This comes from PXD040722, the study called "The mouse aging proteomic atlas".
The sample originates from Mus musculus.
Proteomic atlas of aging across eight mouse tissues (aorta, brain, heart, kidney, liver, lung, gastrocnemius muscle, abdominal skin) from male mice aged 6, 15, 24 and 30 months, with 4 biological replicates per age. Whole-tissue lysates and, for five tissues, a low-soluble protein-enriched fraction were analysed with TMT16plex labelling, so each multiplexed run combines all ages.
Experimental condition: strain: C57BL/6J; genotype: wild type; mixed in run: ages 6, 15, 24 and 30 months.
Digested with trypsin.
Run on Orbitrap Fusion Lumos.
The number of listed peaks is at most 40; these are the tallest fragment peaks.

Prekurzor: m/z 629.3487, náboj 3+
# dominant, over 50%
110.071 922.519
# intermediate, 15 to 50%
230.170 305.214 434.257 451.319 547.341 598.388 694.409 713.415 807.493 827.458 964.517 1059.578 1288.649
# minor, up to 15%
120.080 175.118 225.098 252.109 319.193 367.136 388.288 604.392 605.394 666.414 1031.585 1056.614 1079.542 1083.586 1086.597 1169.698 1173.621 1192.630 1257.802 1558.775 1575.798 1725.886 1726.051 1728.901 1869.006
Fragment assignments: 110.07 = immonium H, 120.08 = immonium F, 252.11 = internal HN, 305.21 = tag ion, 367.14 = internal DHN, 434.26 = b1, 451.32 = y1, 547.34 = b2, 598.39 = y2, 666.41 = a3, 694.41 = b3, 713.42 = y3, 807.49 = b4, 827.46 = y4, 922.52 = b5, 964.52 = y5, 1031.59 = a6, 1059.58 = b6, 1079.54 = y6, 1173.62 = b7, 1192.63 = y7, 1288.65 = b8
Potential peptides: {"(+304.21)-ELFLDHNDFK(+304.21)": "99%"}
Modified residues: a TMTpro tag on the N-terminus and a TMTpro tag on K10
Molecular formula: C75[13C]14H134N16[15N]4O24
Calculated monoisotopic mass: 1885.0231 Da
Share of listed intensity explained: 80%
Organism: Mus musculus
Stretches of unproven order: none